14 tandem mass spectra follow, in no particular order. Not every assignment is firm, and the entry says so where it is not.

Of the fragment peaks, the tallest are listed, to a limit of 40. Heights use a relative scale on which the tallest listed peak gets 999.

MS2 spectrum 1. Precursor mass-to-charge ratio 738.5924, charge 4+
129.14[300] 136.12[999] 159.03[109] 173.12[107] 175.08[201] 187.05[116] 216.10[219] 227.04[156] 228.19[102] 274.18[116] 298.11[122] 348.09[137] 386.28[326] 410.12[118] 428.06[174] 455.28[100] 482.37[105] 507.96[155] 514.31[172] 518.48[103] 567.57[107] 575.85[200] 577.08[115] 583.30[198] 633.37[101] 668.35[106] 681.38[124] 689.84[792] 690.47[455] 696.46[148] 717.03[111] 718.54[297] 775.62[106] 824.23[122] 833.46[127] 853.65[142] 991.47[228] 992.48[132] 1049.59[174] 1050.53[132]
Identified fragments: 175.08: y1; 386.28: y3; 681.38: y5; 717.03: y12^2; 824.23: y14^2; 991.47: b9; 455.28: y4-H3PO4; 583.30: y5-H3PO4; 696.46: y6-H3PO4; 718.54: y13-H3PO4^2; 833.46: y7-H3PO4 or y22^3; 136.12: immonium Y; 992.48: b9 iso1
Best hit: VKPEATDSYVSQLTAEADDHLQS[+79.9663]PNR (firm, 99%)

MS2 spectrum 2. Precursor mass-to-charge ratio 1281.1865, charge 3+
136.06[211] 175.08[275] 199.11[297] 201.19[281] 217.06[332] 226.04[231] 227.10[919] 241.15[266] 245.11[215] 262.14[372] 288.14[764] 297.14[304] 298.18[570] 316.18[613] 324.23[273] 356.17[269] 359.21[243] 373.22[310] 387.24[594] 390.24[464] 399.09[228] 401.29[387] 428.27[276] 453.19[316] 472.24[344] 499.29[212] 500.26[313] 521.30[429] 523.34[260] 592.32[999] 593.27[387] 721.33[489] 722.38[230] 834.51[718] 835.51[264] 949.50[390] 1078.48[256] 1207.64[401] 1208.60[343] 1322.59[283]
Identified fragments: none
Best hit: unknown

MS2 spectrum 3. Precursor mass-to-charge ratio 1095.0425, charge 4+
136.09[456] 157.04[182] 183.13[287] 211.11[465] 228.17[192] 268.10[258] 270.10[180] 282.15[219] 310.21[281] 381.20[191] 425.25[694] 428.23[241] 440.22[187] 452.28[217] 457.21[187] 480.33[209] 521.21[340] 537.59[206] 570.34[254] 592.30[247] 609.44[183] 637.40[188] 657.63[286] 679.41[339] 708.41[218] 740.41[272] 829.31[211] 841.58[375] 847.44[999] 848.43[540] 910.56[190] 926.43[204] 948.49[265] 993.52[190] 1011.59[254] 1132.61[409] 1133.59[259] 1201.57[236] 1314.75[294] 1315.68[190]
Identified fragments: none
Best hit: none found

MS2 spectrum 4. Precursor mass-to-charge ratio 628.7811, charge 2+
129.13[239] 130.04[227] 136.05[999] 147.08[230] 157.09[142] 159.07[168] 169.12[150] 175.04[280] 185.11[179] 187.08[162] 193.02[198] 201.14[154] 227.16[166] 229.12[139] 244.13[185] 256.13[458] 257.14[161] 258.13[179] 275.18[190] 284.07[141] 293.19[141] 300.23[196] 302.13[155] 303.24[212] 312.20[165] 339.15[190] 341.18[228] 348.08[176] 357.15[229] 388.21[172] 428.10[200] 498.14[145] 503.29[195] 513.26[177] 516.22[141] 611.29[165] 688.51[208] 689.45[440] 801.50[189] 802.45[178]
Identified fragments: 147.08: y1; 275.18: y2; 388.21: y3; 503.29: y4; 689.45: y5; 802.45: y6; 129.13: y1-H2O; 258.13: y2-NH3; 256.13: b3-H2O; 357.15: b4-H3PO4
Best hit: SADT[+79.9663]LWDIQK (tentative, 60%) or S[+79.9663]ADTLWDIQK (tentative, 40%)

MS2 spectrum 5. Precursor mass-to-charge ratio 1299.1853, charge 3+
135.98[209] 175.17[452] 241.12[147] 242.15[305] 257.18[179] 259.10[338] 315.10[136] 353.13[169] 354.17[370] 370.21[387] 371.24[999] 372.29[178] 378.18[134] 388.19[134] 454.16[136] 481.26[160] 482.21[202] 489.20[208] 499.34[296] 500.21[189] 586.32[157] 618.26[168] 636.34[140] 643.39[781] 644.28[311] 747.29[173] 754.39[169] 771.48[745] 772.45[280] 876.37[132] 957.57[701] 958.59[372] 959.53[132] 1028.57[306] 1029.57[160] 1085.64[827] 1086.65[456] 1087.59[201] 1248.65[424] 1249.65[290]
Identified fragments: none
Best hit: not identified

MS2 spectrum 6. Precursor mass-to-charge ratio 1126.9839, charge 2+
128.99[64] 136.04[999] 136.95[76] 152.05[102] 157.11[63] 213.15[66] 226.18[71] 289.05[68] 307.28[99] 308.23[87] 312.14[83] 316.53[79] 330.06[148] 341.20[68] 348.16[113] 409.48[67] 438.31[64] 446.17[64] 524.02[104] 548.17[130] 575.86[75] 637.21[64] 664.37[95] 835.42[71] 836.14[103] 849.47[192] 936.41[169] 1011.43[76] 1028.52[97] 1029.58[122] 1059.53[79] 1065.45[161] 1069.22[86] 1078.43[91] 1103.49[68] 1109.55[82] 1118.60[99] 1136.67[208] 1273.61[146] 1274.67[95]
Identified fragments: none
Best hit: unassigned

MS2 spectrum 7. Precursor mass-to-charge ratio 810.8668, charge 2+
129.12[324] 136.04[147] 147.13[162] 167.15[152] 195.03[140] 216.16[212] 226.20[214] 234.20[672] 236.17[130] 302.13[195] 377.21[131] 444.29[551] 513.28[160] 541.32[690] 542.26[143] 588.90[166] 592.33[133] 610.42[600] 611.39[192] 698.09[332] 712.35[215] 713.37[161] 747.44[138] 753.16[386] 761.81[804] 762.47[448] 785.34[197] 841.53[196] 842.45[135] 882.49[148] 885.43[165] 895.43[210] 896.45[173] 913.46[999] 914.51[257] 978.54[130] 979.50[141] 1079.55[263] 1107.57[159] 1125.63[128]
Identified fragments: 147.13: y1; 753.16: y6; 302.13: b3; 129.12: y1-H2O; 216.16: y2-H3PO4; 712.35: y7-H3PO4; 841.53: y8-H3PO4; 978.54: y9-H3PO4; 1107.57: y10-H3PO4; 761.81: parent-H3PO4^2; 842.45: y8-H3PO4 iso1
Best hit: GMIIEHEGDRPAS[+79.9663]K via the M+1 peak (firm, 99%)

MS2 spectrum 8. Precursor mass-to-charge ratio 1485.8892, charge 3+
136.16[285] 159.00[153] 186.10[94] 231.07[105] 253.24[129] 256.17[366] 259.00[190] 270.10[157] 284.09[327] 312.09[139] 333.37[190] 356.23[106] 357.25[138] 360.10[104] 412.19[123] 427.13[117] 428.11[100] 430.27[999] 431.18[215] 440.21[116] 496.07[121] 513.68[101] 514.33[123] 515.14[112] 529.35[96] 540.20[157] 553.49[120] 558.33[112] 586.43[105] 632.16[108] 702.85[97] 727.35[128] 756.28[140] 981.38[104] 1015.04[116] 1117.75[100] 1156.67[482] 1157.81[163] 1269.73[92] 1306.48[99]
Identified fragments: none
Best hit: unknown

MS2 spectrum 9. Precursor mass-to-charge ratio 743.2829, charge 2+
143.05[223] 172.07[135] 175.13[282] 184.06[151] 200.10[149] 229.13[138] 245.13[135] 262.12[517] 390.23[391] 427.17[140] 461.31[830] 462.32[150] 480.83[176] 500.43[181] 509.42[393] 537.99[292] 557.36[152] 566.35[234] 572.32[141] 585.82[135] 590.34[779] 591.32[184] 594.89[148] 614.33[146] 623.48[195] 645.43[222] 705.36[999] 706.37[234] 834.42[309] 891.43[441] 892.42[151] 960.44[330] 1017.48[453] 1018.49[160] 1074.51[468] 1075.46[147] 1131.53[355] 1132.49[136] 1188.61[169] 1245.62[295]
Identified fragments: 175.13: y1; 262.12: y2; 390.23: y3; 461.31: y4; 590.34: y5; 705.36: y6; 834.42: y7; 891.43: y8; 143.05: b2; 200.10: b3; 245.13: y2-NH3; 572.32: y5-H2O; 960.44: y9-H3PO4; 480.83: y9-H3PO4^2; 1017.48: y10-H3PO4; 509.42: y10-H3PO4^2; 1074.51: y11-H3PO4; 537.99: y11-H3PO4^2; 1131.53: y12-H3PO4; 566.35: y12-H3PO4^2; 1188.61: y13-H3PO4; 594.89: y13-H3PO4^2; 1245.62: y14-H3PO4; 623.48: y14-H3PO4^2; 172.07: a3; 229.13: a4; 462.32: y4 iso1; 591.32: y5 iso1; 706.37: y6 iso1; 892.42: y8 iso1; 1018.49: y10-H3PO4 iso1; 1075.46: y11-H3PO4 iso1; 1132.49: y12-H3PO4 iso1
Best hit: AAGGGGGS[+79.9663]GEDEAQSR (firm, 99%)

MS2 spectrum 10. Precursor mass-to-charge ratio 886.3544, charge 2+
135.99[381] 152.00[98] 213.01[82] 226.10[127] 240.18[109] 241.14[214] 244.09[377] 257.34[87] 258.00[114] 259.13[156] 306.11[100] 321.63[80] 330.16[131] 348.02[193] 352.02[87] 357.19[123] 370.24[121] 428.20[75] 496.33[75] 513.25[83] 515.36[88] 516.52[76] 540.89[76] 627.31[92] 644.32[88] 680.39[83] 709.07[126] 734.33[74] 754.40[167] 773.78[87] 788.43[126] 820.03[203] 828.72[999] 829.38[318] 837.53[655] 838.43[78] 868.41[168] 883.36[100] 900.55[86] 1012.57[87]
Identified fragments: 258.00: b2; 244.09: y2-H3PO4; 357.19: y3-H3PO4; 513.25: y4-H3PO4; 900.55: y7-H3PO4; 515.36: y8-H3PO4^2; 644.32: y10-H3PO4^2; 709.07: y11-H3PO4^2; 240.18: b2-H2O; 241.14: b2-NH3; 370.24: b3-NH3; 627.31: b5-H2O; 837.53: parent-H3PO4^2
Best hit: QEEEEEEEERLS[+79.9663]R (firm, 99%)

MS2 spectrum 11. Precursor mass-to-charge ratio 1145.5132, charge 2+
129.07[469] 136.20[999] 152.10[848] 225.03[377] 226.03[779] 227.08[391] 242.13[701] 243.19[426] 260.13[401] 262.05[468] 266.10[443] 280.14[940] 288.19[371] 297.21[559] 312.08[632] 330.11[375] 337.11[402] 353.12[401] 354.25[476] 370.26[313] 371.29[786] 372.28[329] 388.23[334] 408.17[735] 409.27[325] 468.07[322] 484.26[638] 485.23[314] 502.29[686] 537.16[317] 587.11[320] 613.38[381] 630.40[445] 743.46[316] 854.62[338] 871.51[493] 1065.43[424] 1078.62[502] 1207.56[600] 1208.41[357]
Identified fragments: 260.13: y2; 388.23: y3; 502.29: y4; 630.40: y5; 743.46: y6; 871.51: y7; 280.14: b3; 408.17: b4; 537.16: b5; 129.07: y1-H2O; 370.26: y3-H2O; 484.26: y4-H2O
Best hit: AAHQES[+79.9663]DNENEIQIQNQLK via the M+1 peak (firm, 99%)

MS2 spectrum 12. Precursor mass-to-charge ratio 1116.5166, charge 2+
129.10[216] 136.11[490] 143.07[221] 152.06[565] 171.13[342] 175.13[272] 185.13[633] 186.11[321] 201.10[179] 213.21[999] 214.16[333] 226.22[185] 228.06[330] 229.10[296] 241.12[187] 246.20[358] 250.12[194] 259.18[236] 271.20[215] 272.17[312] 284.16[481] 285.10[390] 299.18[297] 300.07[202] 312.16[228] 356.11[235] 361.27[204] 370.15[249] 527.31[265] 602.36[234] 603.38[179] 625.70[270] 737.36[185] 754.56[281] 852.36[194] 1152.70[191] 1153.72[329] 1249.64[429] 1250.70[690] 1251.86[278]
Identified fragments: none
Best hit: unidentified

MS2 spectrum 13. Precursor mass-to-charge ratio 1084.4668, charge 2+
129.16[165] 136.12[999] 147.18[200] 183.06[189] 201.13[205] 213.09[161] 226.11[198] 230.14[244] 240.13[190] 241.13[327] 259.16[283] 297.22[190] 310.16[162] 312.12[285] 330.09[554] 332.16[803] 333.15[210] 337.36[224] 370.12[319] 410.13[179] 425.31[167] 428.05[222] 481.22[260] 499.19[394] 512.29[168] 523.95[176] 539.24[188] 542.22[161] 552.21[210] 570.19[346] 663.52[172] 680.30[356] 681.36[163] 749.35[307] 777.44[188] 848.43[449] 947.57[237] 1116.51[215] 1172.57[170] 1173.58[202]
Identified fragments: none
Best hit: unidentified

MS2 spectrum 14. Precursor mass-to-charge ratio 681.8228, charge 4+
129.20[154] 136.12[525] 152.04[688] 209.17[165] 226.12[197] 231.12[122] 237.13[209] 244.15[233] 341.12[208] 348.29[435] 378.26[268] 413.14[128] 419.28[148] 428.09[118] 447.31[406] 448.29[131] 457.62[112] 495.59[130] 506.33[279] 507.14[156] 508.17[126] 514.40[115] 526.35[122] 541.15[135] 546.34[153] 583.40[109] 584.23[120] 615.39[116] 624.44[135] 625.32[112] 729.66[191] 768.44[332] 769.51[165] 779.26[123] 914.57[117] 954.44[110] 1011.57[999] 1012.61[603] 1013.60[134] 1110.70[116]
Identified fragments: none
Best hit: not identified

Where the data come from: The material is from Mus musculus. What were the spectra measured on? Orbitrap Fusion Lumos. The fragment scans are low resolution (about ±0.5 m/z).